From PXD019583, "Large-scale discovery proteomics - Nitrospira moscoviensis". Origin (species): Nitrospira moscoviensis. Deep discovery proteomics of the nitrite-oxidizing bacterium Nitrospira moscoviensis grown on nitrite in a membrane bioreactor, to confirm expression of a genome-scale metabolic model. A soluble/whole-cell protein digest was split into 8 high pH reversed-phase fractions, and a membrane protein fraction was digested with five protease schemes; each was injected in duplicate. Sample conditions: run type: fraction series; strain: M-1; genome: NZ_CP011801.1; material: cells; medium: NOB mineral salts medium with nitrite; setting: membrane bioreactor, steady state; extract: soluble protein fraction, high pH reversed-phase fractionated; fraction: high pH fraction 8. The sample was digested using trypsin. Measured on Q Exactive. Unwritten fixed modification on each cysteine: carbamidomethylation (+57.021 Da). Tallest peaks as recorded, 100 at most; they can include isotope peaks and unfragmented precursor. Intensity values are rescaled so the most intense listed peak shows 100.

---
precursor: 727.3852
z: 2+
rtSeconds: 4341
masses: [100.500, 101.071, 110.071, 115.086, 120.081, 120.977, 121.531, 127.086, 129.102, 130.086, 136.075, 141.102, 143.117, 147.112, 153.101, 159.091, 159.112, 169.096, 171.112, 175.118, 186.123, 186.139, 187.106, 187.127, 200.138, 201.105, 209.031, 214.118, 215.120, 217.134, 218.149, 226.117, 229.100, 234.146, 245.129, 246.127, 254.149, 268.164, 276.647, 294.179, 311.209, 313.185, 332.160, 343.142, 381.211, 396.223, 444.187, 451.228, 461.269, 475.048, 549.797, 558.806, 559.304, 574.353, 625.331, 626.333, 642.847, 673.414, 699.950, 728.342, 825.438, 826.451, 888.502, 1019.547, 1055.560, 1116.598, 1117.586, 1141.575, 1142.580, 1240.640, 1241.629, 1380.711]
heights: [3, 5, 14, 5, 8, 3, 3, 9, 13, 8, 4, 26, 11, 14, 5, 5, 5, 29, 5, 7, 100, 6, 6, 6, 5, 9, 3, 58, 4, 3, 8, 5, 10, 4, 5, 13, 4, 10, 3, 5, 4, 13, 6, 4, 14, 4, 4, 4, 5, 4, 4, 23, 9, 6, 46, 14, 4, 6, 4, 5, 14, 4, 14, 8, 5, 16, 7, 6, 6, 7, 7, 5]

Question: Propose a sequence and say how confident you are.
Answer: NVVSTQSLPFSFK
Chance of being right: 0.99

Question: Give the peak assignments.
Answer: 101.071 is imm. Q, 120.081 is imm. F, 129.102 is y1-H2O, 130.086 is y1-NH3, 147.112 is y1, 159.112 is int. VS-CO, 169.096 is int. VS-H2O, 186.123 is a2, 187.106 is int. VS, 187.127 is a2 13C, 214.118 is b2, 215.120 is b2 13C, 217.134 is int. PF-CO, 245.129 is int. PF, 294.179 is y2, 313.185 is b3, 332.160 is int. PFS, 381.211 is y3, 625.331 is y5, 626.333 is y5 13C, 1141.575 is y10, 1142.580 is b11-H2O, 1240.640 is y11
Apparently also in the isolation window: GLPAPMNTVLTAAAK, 2+, precursor 727.90. Ions: 171.112 is b2, 218.149 is y2, 268.164 is b3, 461.269 is y5, 574.353 is y6, 1019.547 is y10, 1116.598 is y11